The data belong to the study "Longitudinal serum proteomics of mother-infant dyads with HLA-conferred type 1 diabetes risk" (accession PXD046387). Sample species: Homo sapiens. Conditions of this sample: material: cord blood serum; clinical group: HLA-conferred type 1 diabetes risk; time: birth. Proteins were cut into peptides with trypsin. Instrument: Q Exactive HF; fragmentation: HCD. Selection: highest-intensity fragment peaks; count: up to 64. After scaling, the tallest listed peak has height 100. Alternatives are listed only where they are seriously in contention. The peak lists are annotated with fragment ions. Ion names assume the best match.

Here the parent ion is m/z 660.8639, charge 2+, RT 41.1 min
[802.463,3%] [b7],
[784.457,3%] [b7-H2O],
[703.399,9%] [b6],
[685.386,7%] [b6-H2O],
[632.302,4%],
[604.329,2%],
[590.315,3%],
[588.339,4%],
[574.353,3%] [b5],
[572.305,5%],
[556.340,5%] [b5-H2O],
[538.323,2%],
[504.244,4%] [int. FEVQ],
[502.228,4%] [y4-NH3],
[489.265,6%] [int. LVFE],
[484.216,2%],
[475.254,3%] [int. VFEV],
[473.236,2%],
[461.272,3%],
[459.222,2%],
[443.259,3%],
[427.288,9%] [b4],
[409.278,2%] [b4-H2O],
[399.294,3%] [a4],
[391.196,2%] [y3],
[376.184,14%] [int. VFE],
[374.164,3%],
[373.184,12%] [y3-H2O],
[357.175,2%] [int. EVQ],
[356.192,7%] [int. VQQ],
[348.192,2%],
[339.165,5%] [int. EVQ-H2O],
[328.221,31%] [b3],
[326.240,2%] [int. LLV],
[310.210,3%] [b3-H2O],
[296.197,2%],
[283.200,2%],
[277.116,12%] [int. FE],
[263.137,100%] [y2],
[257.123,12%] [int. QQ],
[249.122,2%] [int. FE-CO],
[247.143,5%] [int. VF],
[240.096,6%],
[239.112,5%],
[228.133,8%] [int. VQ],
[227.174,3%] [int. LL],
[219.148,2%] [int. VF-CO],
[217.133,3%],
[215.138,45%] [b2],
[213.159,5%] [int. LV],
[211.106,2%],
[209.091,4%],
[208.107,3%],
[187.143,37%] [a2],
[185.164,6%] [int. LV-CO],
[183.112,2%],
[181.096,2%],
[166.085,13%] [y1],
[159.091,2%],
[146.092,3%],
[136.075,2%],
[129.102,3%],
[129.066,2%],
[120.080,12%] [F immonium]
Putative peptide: TLLVFEVQQPF, near certain
PTMs: none
Elemental formula: C64H97N13O17
Calculated monoisotopic mass: 1319.7125 Da
Precursor error: +0.5 ppm
Explained intensity: 84%
Cleavages seen: 9 of 10
From protein: Plasma protease C1 inhibitor (SERPING1, P05155)
Position in protein: 467-477
Taxon: Homo sapiens
Cleavage: one end was not made by the enzyme
Order not fixed by the main ion series: T1-L2